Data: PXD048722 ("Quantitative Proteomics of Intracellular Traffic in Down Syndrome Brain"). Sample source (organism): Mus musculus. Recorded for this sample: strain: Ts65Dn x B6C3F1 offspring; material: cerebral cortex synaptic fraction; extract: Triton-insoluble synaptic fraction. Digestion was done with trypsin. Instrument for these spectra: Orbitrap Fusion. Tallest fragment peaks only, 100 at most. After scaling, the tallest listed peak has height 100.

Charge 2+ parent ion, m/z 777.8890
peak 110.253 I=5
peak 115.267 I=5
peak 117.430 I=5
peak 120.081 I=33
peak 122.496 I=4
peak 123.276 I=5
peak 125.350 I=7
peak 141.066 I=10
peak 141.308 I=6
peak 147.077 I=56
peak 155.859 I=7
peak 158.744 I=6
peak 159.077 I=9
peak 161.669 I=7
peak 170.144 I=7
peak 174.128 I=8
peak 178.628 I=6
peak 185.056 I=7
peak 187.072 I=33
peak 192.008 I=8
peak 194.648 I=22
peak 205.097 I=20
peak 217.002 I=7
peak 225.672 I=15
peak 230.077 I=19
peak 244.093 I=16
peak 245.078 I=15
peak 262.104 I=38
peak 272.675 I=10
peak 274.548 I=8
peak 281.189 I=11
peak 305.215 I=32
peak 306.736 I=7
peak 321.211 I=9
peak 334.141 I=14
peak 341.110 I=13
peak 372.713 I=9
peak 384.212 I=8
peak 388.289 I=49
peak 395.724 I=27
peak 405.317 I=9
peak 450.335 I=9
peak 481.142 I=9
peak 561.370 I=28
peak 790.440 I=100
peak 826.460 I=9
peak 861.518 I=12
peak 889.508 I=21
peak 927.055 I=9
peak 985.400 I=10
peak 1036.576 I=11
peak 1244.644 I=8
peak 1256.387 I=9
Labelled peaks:
147.077: y1 +Q
262.104: y2 +D
561.370: b2 +K(+304.21)Q
790.440: b4 +ND
889.508: b5 +V
1036.576: b6 +F
244.093: y2-H2O
245.078: y2-NH3
405.317: a1
861.518: a5
334.141: int FGE
120.081: imm. F
305.215: tag ion
Interpretation: K(+304.21)QNDVFGEADQ (90%)
Modifications: a TMTpro tag on K1; Elemental formula: C60[13C]7H104N16[15N]2O24; Calculated monoisotopic mass: 1553.7646 Da; Stretches of unproven order: K1-Q2, N3-D4, G7-A9